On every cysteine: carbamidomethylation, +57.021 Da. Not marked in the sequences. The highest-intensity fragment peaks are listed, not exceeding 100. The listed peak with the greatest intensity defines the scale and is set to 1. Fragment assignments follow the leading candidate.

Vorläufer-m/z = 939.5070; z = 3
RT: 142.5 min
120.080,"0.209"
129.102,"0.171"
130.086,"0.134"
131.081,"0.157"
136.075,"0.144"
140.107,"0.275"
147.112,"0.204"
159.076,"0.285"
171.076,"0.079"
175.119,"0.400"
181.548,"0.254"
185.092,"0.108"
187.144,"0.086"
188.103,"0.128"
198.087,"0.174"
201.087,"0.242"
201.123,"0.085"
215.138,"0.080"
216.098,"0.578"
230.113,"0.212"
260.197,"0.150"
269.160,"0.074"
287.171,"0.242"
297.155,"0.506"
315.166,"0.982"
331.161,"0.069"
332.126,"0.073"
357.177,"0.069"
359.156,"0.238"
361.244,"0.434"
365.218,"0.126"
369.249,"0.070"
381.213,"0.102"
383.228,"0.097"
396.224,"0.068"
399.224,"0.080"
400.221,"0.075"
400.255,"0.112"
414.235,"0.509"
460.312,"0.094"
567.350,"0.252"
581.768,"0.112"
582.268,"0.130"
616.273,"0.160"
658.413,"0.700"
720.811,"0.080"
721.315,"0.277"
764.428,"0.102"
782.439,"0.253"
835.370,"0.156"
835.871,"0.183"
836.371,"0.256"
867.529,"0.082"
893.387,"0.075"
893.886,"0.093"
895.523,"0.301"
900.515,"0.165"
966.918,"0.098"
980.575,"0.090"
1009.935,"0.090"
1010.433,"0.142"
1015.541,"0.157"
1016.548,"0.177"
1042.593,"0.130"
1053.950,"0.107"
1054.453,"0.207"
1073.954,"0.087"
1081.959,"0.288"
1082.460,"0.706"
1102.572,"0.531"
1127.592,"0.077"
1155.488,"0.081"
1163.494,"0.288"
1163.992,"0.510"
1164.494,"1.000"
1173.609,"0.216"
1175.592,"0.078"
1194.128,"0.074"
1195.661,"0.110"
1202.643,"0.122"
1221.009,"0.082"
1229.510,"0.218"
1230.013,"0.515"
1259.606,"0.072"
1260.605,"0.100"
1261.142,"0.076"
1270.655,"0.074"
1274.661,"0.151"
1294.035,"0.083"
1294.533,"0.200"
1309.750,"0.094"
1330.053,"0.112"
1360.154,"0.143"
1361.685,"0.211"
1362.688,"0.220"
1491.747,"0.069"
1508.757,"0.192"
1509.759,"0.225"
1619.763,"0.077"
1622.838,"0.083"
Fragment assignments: 147.11: y1 +K, 260.20: y2 +I, 361.24: y3 +T, 460.31: y4 +V, 658.41: y6 +PT, 900.52: y8 +NQ, 1015.54: y9 +D, 1102.57: y10 +S, 1173.61: y11 +A, 1274.66: y12 +T, 1361.69: y13 +S, 1508.76: y14 +F, 216.10: b2 +NT, 315.17: b3 +V, 414.24: b4 +V, 980.58: b8, 1195.66: b10 +SQ, 129.10: y1-H2O, 130.09: y1-NH3, 198.09: b2-H2O, 297.16: b3-H2O, 396.22: b4-H2O, 1270.66: b23-NH3^2+, 188.10: a2, 287.17: a3, 365.22: PTK(+56.03)-H2O internal, 383.23: PTK(+56.03) internal, 399.22: PTVT internal, 400.22: K(+56.03)SQ internal, 567.35: PTK(+56.03)K(+56.03) internal, 782.44: PTK(+56.03)K(+56.03)SQ internal, 120.08: imm F, 1016.55: y9 M+1, 1362.69: y13 M+1, 1509.76: y14 M+1
Top hit: NTVVPTK(+56.03)K(+56.03)SQIFSTASDNQPTVTIK
Probability: 0.90
Cleavages seen: 17 of 24
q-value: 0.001
Protein's organism: Homo sapiens
Observed mass: 2815.499 Da
Residues the ladder does not order: N1-T2, P5-K8, S9-Q10, N18-Q19, P20-T21

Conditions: Organisms in this study: Escherichia coli and Homo sapiens. Recorded for this sample: strain: A549; material: cells; treatment: 4% formaldehyde fixation; dose: 1 mM labeling reagent; time: 30 min labeling; medium: Ham's F-12K with 10% FBS. The peptides result from digestion with trypsin. The peptide ions were fragmented by HCD; the mass spectrometer was Orbitrap Eclipse.